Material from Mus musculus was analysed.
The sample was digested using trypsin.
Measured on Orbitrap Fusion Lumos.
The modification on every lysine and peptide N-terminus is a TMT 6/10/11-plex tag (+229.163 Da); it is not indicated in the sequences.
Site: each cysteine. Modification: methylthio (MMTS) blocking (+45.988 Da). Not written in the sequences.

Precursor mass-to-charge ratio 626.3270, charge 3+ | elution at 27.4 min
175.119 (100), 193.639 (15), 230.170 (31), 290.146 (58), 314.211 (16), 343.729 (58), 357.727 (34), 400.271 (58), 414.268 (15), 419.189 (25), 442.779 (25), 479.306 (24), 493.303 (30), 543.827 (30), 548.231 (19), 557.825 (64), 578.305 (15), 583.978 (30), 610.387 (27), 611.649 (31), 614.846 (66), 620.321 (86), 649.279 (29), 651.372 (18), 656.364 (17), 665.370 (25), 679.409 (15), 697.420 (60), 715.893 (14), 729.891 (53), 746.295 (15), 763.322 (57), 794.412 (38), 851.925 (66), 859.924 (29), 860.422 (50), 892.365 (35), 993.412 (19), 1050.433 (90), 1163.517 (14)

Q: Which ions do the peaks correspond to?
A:
- y1, 175.119
- b1^2, 193.639
- whole tag, 230.170
- y2, 290.146
- b3^2, 314.211
- b4^2, 357.727
- b5^2, 414.268
- y3, 419.189
- b6^2, 442.779
- b7^2, 493.303
- y4, 548.231
- b8^2, 557.825
- b3-NH3, 610.387
- b9^2, 614.846
- prec-H2O^3, 620.321
- y5, 649.279
- b10-H2O^2, 656.364
- b10^2, 665.370
- b4-NH3, 697.420
- b11^2, 729.891
- y6-NH3, 746.295
- y6, 763.322
- b12^2, 794.412
- b13^2, 851.925
- y7, 892.365
- y8, 993.412
- y9, 1050.433
- y10, 1163.517

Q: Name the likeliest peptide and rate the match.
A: RLQSIGTENTEEN[+0.9840]R
Match confidence: 99%

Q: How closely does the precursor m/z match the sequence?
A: The calculated m/z comes out at 626.3236, for an error of +5.5 ppm.

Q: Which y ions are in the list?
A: y1, y2, y3, y4, y5, y6, y7, y8, y9 and y10.